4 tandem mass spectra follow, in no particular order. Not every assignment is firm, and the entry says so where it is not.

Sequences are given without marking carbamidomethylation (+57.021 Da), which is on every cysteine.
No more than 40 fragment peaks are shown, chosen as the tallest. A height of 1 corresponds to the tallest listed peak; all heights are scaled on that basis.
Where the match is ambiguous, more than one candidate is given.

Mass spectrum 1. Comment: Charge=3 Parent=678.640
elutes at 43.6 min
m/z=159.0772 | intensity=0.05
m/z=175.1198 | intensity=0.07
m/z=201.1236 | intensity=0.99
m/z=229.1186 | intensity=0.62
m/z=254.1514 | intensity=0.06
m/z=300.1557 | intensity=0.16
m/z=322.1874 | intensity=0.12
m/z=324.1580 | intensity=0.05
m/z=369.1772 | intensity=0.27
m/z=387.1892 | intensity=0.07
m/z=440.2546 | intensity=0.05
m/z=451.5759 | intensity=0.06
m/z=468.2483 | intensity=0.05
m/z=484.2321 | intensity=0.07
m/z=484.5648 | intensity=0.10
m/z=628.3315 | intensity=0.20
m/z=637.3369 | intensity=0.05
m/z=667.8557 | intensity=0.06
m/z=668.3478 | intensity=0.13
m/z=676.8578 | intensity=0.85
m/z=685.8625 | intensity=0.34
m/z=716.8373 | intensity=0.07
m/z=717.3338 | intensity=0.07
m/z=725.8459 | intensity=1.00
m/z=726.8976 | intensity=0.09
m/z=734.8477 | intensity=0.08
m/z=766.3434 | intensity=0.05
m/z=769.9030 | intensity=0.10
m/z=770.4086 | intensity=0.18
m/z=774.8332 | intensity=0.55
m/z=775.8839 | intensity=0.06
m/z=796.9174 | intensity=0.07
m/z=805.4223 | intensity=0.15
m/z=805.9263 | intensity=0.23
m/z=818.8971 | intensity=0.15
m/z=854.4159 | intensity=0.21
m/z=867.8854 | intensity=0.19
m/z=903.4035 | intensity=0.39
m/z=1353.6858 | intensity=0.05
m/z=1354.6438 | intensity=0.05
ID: DLASVPPELTAS[Phospho]RQS[Phospho]FR
Assignment confidence: 40%
Could also be: DLASVPPELT[Phospho]ASRQS[Phospho]FR, 25%; DLASVPPELT[Phospho]AS[Phospho]RQSFR, 20%
Positional isomers that this scan does not fully resolve.
Measured neutral mass: 2032.898 Da
Identified fragments for the leading candidate:
159.0772 internal AS
175.1198 y1
201.1236 a2
229.1186 b2
300.1557 b3
322.1874 y2
324.1580 internal PPE
369.1772 b4-18
387.1892 b4
468.2483 b5-18
725.8459 y12-98^2
774.8332 y12^2
818.8971 y14-98^2
854.4159 y15-98^2
867.8854 y14^2
903.4035 y15^2

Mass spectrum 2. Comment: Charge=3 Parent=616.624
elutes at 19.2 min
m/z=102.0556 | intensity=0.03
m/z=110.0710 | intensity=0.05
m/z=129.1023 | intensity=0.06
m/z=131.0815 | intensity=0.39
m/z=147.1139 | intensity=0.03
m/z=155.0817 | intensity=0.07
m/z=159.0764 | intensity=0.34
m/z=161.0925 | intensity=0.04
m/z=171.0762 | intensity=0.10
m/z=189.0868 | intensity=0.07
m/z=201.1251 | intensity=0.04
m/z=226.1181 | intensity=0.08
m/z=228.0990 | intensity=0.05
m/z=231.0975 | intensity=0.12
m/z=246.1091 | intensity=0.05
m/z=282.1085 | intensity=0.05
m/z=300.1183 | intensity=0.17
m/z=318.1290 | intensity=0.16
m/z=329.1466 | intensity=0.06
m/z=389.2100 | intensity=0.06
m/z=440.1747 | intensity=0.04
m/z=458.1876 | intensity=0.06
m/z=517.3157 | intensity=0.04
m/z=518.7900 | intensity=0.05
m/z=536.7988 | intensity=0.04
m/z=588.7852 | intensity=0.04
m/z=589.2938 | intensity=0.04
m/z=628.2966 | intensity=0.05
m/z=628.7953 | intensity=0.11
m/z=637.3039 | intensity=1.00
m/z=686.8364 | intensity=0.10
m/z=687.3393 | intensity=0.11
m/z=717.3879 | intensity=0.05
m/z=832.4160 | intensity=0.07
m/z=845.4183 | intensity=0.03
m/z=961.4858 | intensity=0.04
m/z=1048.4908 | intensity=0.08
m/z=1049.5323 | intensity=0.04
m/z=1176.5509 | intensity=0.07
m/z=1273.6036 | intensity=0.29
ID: SASTEVPGASEDAEKNQK
Assignment confidence: 99%
Chemical formula: C74H122N22O33
Matched intensity: 90%
Measured neutral mass: 1846.850 Da
Identified fragments:
102.0556 immonium E
129.1023 y1-18
131.0815 a2
147.1139 y1
155.0817 internal PG
159.0764 b2
161.0925 internal ST-28
171.0762 internal ST-18
189.0868 internal ST
226.1181 internal PGA
228.0990 b3-18
231.0975 internal TE
246.1091 b3
300.1183 internal STE-18
318.1290 internal STE
329.1466 b4-18
389.2100 y3
458.1876 b5-18
517.3157 y4
588.7852 y11^2
628.2966 y12-18^2
628.7953 y12-17^2
637.3039 y12^2
686.8364 y13^2
687.3393 y13^2+i
717.3879 y6
832.4160 y7
1048.4908 y9
1176.5509 y11
1273.6036 y12

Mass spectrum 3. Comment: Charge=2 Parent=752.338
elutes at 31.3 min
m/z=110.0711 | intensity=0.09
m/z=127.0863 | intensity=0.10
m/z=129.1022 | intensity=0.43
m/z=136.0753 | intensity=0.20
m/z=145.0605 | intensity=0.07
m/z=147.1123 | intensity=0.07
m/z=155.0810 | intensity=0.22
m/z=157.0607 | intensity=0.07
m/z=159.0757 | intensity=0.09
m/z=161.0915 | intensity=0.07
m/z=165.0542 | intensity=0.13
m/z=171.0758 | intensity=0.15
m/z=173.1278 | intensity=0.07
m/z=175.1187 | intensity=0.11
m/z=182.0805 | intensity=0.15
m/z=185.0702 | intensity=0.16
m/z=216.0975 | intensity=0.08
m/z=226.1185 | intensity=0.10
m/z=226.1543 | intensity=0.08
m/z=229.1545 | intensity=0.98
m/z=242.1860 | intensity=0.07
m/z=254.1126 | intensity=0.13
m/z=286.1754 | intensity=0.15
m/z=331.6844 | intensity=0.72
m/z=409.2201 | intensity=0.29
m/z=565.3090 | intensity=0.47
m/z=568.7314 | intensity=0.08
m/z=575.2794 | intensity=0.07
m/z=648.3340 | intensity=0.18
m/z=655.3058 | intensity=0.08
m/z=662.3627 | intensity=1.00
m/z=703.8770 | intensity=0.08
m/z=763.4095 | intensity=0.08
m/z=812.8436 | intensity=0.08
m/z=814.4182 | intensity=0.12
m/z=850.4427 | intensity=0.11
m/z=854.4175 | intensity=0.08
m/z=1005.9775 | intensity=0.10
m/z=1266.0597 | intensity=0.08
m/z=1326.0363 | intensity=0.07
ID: not identified
Measured neutral mass: 1502.661 Da

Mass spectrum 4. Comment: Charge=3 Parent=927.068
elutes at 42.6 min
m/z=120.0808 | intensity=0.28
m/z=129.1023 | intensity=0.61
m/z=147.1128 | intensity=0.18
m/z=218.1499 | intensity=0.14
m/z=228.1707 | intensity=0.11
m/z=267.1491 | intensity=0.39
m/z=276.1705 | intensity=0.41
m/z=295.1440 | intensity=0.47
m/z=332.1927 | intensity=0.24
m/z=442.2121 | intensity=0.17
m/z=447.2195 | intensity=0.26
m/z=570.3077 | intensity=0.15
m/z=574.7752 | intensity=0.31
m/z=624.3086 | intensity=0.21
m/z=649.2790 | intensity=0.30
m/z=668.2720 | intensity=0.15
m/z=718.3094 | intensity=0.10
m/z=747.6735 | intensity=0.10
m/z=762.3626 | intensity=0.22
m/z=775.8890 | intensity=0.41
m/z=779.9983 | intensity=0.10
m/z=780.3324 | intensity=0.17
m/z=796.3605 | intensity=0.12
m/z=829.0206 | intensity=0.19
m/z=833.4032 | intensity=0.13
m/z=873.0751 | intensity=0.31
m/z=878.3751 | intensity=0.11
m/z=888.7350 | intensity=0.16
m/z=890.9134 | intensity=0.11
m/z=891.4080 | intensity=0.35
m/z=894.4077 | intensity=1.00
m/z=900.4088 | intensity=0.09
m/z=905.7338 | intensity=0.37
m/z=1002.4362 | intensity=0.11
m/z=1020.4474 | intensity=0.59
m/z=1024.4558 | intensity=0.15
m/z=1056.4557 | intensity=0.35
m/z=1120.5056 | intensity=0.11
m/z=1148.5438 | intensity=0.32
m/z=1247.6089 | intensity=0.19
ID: FFFKS[Phospho]M[Oxidation]DDDFGVVKEEISDDNAK
Assignment confidence: 99%
Chemical formula: C120H176N27O45PS
Matched intensity: 89%
Measured neutral mass: 2778.182 Da
Identified fragments:
120.0808 immonium F
129.1023 y1-18
147.1128 y1
218.1499 y2
228.1707 internal VK
267.1491 a2
276.1705 internal FK
295.1440 b2
332.1927 y3
442.2121 b3
447.2195 y4
570.3077 b4
574.7752 y10^2
624.3086 y11^2
649.2790 y6
668.2720 b11-98^2
762.3626 y7
775.8890 y14^2
779.9983 y20^3
780.3324 y20^3+i
829.0206 y21^3
833.4032 y15^2
890.9134 y16^2
891.4080 y8
894.4077 p-98^3
905.7338 p-64^3
1002.4362 y9-18
1020.4474 y9
1056.4557 y19-98^2
1120.5056 y20-98^2
1148.5438 y10
1247.6089 y11

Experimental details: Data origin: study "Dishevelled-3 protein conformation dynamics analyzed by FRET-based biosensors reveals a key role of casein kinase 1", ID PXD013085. The sample was obtained from Homo sapiens. FLAG-DVL3 immunoprecipitation from HEK293, SDS-PAGE band excision, trypsin then chymotrypsin digestion; 1/10 analysed directly, rest TiO2 phosphopeptide-enriched; nanoLC C18 65 min gradient, Orbitrap Elite or Fusion Lumos, DDA HCD. For digestion, trypsin was used. Fragmented by HCD.